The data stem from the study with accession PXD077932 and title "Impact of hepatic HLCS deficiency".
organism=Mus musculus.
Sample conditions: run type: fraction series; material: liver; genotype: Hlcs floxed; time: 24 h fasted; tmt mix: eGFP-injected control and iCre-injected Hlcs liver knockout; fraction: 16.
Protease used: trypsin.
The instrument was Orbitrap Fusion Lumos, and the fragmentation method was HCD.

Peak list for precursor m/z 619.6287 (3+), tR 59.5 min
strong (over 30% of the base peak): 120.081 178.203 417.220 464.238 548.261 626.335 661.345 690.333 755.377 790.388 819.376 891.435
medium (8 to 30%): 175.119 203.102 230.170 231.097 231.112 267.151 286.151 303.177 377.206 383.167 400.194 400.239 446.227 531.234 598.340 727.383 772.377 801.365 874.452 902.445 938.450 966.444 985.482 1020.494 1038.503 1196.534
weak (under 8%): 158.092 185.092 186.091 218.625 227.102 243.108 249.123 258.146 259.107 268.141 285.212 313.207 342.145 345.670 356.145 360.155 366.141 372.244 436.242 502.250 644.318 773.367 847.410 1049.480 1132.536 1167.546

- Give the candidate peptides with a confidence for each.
  [TMT6plex]-M[Oxidation]SPEEFTEIMNQR (0.99)

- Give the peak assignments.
  immonium F at 120.081; y1-NH3+ at 158.092; y1+ at 175.119; internal SP at 185.092; internal TE-CO at 203.102; internal PE at 227.102; cleaved tag at 230.170; internal TE at 231.097; internal FT-H2O at 231.112; internal NQ at 243.108; internal FT at 249.123; y2-NH3+ at 286.151; y2+ at 303.177; internal PEE at 356.145; b1+ at 377.206; y3-NH3+ at 400.194; b2-CH4SO+ at 400.239; y3+ at 417.220; a2+ at 436.242; b2+ at 464.238; y4-NH3+ at 531.234; y4+ at 548.261; b4-CH4SO+ at 626.335; y5-NH3+ at 644.318; y5+ at 661.345; b4+ at 690.333; b5-CH4SO+ at 755.377; y6-H2O+ at 772.377; y6-NH3+ at 773.367; y6+ at 790.388; b5-H2O+ at 801.365; b5+ at 819.376; y7+ at 891.435; b6-CH4SO+ at 902.445; a6+ at 938.450; b6+ at 966.444; y8-H2O+ at 1020.494; y8+ at 1038.503; b7-H2O+ at 1049.480; b8-CH4SO+ at 1132.536; y9+ at 1167.546; b8+ at 1196.534

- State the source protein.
  Hydroxymethylglutaryl-CoA synthase, mitochondrial (Hmgcs2, P54869), residues 455 to 467.

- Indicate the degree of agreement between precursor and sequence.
  Against the calculated m/z of 619.6289, the error is -0.2 ppm.

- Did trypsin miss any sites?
  No missed cleavages.